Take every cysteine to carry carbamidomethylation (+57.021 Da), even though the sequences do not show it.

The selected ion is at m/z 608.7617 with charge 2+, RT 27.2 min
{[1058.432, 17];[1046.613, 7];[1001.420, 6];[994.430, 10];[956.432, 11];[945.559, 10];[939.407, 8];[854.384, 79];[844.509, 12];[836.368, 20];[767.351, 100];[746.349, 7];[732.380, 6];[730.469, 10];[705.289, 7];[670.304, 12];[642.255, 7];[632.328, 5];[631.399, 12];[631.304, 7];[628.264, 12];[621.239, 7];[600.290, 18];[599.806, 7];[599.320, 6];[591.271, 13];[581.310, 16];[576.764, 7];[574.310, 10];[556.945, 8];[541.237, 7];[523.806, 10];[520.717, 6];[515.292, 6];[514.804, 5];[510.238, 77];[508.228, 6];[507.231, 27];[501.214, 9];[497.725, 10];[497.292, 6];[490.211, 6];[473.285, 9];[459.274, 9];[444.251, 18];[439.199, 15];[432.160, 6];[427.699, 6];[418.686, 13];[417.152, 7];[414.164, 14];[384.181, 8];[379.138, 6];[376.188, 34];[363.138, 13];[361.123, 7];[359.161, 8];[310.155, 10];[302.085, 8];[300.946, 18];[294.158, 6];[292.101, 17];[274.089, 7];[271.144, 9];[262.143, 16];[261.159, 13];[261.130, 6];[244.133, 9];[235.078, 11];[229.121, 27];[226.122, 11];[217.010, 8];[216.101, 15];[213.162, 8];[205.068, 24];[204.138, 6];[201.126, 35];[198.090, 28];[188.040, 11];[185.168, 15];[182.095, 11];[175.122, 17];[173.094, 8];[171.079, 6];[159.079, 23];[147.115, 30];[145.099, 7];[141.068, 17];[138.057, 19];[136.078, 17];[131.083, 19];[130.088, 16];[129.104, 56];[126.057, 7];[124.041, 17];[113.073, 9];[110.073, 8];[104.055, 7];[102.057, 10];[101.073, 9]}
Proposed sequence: ASGM(ox)SPYMNDK 0.99
Mods: oxidation on M4 | Cleavages seen: 8 of 10 | Protein's organism: Carnobacterium maltaromaticum | Neutral mass: 1215.509 Da | Residues whose order the peaks leave open: A1-S2, P6-Y7
Peaks accounted for: 104.055 [immonium M] | 129.104 [y1-H2O] | 130.088 [y1-NH3] | 131.083 [a2] | 136.078 [immonium Y] | 141.068 [b2-H2O] | 147.115 [y1] | 159.079 [b2] | 198.090 [b3-H2O] | 216.101 [b3] | 244.133 [y2-H2O] | 262.143 [y2] | 274.089 [int. SGM(ox)-H2O] | 292.101 [int. SGM(ox)] | 359.161 [y3-NH3] | 361.123 [int. MND] | 363.138 [b4] | 376.188 [y3] | 384.181 [y6 2+] | 418.686 [y7-H2O 2+] | 427.699 [y7 2+] | 432.160 [b5-H2O] | 501.214 [y8 2+] | 507.231 [y4] | 520.717 [y9-H2O 2+] | 576.764 [p-CH4SO 2+] | 621.239 [int. PYMND] | 767.351 [y6] | 836.368 [y7-H2O] | 854.384 [y7] | 1001.420 [y8]

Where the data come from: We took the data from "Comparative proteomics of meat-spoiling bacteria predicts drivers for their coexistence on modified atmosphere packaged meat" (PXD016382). Sample details: material: bacterial cells; medium: meat simulation medium; time: exponential growth phase. Protein cleavage by trypsin. The instrument was Q Exactive HF-X, and the fragmentation method was HCD.